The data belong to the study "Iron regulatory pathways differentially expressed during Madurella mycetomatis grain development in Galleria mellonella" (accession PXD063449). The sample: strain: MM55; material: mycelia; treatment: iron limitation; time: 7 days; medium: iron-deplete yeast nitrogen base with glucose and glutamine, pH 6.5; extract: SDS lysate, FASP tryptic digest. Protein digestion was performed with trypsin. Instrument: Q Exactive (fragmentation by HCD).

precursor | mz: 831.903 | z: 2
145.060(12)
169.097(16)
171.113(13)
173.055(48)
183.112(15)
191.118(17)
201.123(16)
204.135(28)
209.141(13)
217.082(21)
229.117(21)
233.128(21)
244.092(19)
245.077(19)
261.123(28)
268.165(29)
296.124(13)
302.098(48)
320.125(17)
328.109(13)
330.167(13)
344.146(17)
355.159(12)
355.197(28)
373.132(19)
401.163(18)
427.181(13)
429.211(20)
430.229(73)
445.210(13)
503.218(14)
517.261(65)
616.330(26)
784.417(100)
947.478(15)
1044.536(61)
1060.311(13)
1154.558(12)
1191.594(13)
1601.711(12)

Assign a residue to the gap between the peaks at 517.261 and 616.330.
Here the gap is 99.069, a match for valine (V) with its residue mass of 99.068.

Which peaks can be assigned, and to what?
204.135 → y2
430.229 → y4
517.261 → y5
616.330 → y6
784.417 → y8
947.478 → y9
1044.536 → y10
1191.594 → y11
173.055 → b2
302.098 → b3
401.163 → b4
145.060 → a2
169.097 → int. PA
171.113 → int. VA
201.123 → int. EV-CO
217.082 → int. DE-CO
229.117 → int. EV
233.128 → int. PY-CO
245.077 → int. DE
261.123 → int. PY
268.165 → int. PAV
344.146 → int. DEV
355.197 → int. PAVS
429.211 → int. PYPA

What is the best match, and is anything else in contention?
GDEVAFPYPAVSPEGK
Conf.: 0.99

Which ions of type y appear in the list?
y2, y4, y5, y6, y8, y9, y10 and y11.

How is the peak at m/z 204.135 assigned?
For m/z 204.135, the assignment is y2: the last 2 residues (GK), charge 1+.

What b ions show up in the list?
b2, b3 and b4.

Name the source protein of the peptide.
Squalene monooxygenase (MMYC01_203602, A0A175W9A7), residues 99 to 114.